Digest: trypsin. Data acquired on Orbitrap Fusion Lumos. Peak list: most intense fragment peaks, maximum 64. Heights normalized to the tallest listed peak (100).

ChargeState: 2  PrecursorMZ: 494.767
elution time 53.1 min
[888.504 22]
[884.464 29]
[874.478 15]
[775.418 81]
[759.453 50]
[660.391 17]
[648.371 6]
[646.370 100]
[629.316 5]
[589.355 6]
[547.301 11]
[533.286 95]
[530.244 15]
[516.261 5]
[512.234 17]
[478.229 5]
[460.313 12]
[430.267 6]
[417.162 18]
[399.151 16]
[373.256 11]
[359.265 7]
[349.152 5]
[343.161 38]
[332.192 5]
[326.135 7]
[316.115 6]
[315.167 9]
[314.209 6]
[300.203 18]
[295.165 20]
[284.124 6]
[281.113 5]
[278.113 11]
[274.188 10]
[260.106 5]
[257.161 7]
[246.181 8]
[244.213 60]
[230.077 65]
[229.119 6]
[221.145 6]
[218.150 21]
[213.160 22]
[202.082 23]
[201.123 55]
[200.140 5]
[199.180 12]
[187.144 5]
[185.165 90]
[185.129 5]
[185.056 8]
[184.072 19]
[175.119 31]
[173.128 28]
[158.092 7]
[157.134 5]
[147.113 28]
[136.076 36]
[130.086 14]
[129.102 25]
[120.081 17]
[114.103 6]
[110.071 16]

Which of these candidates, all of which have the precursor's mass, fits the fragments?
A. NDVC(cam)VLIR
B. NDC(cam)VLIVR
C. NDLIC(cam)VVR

C, peptide NDLIC(cam)VVR. Count the b and y ions that match: 5 for A, 5 for B and 9 for C.

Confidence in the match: confident, 99%
Interpreted peaks:
y1 175.119
y2 274.188
y3 373.256
y4 533.286
y5 646.370
y6 759.453
y7 874.478
b2 230.077
b3 343.161
y1-NH3 158.092
y2-NH3 257.161
y4-NH3 516.261
b3-NH3 326.135
a2 202.082
a3 315.167
Another precursor seems to contribute: VLDAETLVK [z=2] - y1 147.113, b2 213.160, y2 246.181, y3 359.265, y4 460.313, y5 589.355, b6 629.316, y6 660.391, y7 775.418, y8 888.504